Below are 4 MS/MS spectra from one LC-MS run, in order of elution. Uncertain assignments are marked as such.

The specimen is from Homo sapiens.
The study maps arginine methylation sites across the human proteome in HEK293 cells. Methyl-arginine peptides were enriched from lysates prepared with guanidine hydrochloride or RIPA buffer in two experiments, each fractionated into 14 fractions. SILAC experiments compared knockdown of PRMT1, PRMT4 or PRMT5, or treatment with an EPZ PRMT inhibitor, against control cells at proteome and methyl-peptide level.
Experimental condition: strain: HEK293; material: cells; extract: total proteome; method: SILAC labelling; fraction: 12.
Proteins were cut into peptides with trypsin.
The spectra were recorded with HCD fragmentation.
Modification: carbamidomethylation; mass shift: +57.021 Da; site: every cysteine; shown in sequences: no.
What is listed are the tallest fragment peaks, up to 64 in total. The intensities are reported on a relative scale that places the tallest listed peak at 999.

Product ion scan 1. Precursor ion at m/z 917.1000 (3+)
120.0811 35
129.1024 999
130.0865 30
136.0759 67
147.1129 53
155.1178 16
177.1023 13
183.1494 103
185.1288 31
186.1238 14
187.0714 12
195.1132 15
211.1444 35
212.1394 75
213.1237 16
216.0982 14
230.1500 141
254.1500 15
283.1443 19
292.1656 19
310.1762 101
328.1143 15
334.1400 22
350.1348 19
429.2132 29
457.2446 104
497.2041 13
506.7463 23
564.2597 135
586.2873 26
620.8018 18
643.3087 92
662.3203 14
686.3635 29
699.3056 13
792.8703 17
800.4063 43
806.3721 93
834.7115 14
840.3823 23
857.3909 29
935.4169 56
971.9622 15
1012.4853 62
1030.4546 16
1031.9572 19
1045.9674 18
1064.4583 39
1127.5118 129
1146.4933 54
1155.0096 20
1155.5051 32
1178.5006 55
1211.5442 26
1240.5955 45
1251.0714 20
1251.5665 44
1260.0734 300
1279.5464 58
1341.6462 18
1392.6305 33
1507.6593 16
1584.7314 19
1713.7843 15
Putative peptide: TKPIWTRNTEDITQEEYGEFYK selected as M+1 (confidence 0.80)
Measured neutral mass: 2748.278 Da (M+1 peak)
Ions assigned:
120.0811	immonium F
129.1024	y1-18
130.0865	y1-17
136.0759	immonium Y
147.1129	y1
212.1394	b2-18
213.1237	b2-17
230.1500	b2
292.1656	y2-18
310.1762	y2
334.1400	int. GEF
350.1348	int. EYG
457.2446	y3
497.2041	int. YGEF
586.2873	y4
643.3087	y5
806.3721	y6
935.4169	y7
1064.4583	y8
1251.5665	y20-17^2+

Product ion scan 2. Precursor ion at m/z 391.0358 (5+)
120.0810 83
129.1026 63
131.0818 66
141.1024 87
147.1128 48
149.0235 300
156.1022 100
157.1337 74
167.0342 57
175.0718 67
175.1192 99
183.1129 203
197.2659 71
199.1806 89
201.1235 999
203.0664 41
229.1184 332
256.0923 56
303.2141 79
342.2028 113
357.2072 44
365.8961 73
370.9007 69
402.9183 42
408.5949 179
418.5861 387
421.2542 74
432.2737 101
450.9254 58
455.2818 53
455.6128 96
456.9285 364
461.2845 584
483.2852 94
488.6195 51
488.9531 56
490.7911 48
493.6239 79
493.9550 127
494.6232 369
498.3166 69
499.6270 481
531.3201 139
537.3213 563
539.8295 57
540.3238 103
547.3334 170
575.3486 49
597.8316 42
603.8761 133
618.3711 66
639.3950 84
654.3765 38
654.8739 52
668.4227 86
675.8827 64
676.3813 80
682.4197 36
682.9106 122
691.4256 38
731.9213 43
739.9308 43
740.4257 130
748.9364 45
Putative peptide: IDILDSALLRPGRIDRK (confidence 0.99)
PTMs: none
Chemical formula: C85H151N27O25
Monoisotopic mass: 1950.1374 Da
Measured neutral mass: 1950.143 Da
Residues the ladder does not order: I1-D2, L9-R10, P11-R13, I14-D15
Ions assigned:
129.1026	y1-18
147.1128	y1
175.0718	int. DS-28
201.1235	a2
203.0664	int. DS
229.1184	b2
303.2141	y2
342.2028	b3
370.9007	y9^3+
408.5949	y10^3+
421.2542	y7^2+
432.2737	y11^3+
455.2818	b4
461.2845	y12^3+
490.7911	y8-17^2+
499.6270	y13^3+
531.3201	y4
537.3213	y14^3+
547.3334	y9-17^2+
603.8761	y10-17^2+
639.3950	y11-17^2+
682.4197	y12-18^2+
682.9106	y12-17^2+
691.4256	y12^2+
739.9308	y13-18^2+
740.4257	y13-17^2+
748.9364	y13^2+

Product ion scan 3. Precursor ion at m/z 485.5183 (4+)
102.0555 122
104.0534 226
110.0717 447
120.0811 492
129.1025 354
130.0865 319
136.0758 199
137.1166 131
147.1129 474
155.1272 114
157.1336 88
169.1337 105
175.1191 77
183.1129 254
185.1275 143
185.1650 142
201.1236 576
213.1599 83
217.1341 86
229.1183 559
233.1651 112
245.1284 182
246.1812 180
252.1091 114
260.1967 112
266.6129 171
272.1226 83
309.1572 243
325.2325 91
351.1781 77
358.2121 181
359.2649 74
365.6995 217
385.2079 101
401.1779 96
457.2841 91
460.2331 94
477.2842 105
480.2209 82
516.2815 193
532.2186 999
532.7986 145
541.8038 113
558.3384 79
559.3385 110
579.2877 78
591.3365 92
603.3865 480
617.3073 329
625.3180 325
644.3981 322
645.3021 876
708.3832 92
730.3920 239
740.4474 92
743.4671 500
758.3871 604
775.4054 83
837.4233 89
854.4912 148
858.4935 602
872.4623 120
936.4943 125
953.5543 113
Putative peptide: MERDILVEVNHPFIVK (confidence 0.99)
PTMs: none
Chemical formula: C88H143N23O24S
Monoisotopic mass: 1938.0397 Da
Measured neutral mass: 1938.044 Da
Residues the ladder does not order: M1-D4, P12-F13
Ions assigned:
102.0555	immonium E
104.0534	immonium M
110.0717	immonium H
120.0811	immonium F
129.1025	y1-18
130.0865	y1-17
147.1129	y1
185.1650	int. LV-28
201.1236	int. DI-28
213.1599	int. LV
217.1341	int. PF-28
229.1183	int. DI
245.1284	int. PF
246.1812	y2
252.1091	int. NH
266.6129	b4^2+
351.1781	int. VNH
358.2121	int. PFI
359.2649	y3
401.1779	int. ERD
457.2841	int. PFIV
477.2842	y8^2+
480.2209	int. EVNH
532.2186	b4
532.7986	y9-18^2+
541.8038	y9^2+
591.3365	y10^2+
603.3865	y5
617.3073	a5
645.3021	b5
730.3920	a6
740.4474	y6
758.3871	b6
854.4912	y7
953.5543	y8

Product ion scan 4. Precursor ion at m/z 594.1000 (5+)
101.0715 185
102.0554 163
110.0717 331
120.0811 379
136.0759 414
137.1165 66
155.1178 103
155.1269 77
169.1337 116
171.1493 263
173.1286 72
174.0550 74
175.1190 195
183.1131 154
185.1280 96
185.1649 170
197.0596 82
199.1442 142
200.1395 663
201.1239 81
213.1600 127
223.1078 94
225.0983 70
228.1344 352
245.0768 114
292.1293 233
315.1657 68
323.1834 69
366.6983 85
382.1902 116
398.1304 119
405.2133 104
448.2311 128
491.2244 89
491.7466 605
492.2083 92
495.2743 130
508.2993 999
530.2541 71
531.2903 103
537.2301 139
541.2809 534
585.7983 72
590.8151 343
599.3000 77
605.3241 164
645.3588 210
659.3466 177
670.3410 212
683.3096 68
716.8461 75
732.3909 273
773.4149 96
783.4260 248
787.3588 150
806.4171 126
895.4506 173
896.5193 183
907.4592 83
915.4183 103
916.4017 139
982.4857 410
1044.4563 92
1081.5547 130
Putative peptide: NLSSQLQTGRDLEDEVVVSYSHPHVR selected as M+1 (confidence 0.55) or NLSSQLQ(+0.98)TGRDLEDEVVVSYSHPHVR (confidence 0.30) or NLSSQ(+0.98)LQTGRDLEDEVVVSYSHPHVR (confidence 0.05)
Measured neutral mass: 2965.464 Da (M+1 peak)
Ions assigned, assuming the first:
101.0715	immonium Q
102.0554	immonium E
110.0717	immonium H
136.0759	immonium Y
171.1493	int. VV-28
173.1286	int. LS-28
175.1190	y1
183.1131	int. LS-18
199.1442	int. VV
200.1395	a2
201.1239	int. LS
225.0983	int. SH
228.1344	b2
245.0768	int. ED
315.1657	b3
323.1834	y5^2+
366.6983	y6^2+
448.2311	y7^2+
491.7466	y8^2+
508.2993	y4
530.2541	b5
541.2809	y9^2+
590.8151	y10^2+
645.3588	y5
732.3909	y6
895.4506	y7
982.4857	y8
1081.5547	y9